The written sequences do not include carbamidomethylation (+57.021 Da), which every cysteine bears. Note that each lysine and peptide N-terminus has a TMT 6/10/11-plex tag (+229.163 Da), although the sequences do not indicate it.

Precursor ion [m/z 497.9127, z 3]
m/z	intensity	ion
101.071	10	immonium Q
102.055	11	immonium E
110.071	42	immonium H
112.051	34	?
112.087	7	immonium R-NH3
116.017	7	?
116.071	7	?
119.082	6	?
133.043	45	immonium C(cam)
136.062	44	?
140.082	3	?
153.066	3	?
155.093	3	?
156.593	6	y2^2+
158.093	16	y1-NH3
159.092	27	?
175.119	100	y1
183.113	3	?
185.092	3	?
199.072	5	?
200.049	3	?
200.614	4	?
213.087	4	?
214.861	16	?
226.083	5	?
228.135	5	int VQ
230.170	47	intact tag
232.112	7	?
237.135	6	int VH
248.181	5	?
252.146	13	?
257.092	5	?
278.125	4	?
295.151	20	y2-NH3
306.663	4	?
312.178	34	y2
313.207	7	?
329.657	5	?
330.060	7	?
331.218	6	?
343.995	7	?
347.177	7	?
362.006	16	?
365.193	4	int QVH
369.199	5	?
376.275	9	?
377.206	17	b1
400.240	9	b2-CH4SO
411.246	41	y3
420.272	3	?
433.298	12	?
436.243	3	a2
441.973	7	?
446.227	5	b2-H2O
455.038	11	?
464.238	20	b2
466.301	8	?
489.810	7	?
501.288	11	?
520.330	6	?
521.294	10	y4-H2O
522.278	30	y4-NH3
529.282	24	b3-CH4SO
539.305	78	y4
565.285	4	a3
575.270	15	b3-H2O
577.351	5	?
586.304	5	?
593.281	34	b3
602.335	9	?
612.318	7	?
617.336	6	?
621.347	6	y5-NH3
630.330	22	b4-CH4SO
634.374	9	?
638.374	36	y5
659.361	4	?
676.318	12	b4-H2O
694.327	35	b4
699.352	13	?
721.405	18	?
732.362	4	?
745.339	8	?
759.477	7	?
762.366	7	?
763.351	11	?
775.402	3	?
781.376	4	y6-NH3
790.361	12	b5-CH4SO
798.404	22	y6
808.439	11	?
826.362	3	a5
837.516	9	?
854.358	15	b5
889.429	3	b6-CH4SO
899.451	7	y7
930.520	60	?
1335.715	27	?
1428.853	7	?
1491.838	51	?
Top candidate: M(ox)SETCVQVHR (prob. 99%)
Calculated monoisotopic mass: 1490.7173 Da
Precursor error: -0.7 ppm
Bond coverage: 9 of 9
Precursor neutral mass: 1490.716 Da

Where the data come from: The sample was taken from Homo sapiens. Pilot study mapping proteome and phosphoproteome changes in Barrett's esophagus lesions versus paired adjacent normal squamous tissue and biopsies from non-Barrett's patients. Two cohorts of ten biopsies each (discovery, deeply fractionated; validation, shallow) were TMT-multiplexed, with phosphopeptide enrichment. Recorded for this sample: material: esophageal biopsy; multiplexed: Barrett's esophagus, paired adjacent normal and non-Barrett's control biopsies. Peptides were generated by digestion with trypsin. Recorded on Q Exactive HF-X. The software merged each recognised isotope cluster into one peak at charge 1.